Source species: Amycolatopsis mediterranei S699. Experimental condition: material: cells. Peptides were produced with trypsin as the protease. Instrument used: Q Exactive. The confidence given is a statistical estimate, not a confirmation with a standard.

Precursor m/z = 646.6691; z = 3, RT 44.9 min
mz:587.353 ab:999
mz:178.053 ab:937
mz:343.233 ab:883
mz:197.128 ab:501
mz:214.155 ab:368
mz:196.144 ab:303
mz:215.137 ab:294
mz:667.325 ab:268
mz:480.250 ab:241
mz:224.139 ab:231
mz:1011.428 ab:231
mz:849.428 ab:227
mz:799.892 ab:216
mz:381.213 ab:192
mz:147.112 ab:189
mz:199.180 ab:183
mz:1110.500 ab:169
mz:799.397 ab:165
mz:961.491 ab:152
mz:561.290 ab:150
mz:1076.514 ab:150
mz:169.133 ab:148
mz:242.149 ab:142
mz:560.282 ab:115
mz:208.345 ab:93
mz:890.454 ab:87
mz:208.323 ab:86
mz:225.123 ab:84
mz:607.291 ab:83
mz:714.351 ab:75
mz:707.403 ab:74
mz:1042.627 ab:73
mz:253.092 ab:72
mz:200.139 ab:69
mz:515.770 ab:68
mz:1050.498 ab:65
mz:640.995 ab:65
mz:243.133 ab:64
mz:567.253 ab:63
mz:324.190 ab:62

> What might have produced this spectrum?
* QLVGLVDHDASTDPFPVK - confident, 99%

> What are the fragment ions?
147.11 (y1), 169.13 (internal-PV-CO), 197.13 (internal-PV), 214.16 (a2), 224.14 (b2-H2O), 225.12 (b2-NH3), 242.15 (b2), 253.09 (internal-DH), 324.19 (b3-NH3), 343.23 (y3), 381.21 (b4-NH3), 480.25 (b9-H2O²⁺), 515.77 (b10-H2O²⁺), 587.35 (y5), 607.29 (y11²⁺), 641.00 (prec-NH3³⁺), 667.33 (b13-H2O²⁺), 707.40 (b7-H2O), 714.35 (y13²⁺), 799.40 (y15²⁺), 799.89 (y15²⁺ isotope), 890.45 (y8), 961.49 (y9), 1076.51 (y10)

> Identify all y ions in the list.
y1, y3, y5, y8, y9, y10, y11, y13 and y15.

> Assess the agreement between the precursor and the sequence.
Using the theoretical m/z of 646.6704, one obtains an error of -2.0 ppm.

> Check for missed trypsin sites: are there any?
No site was missed.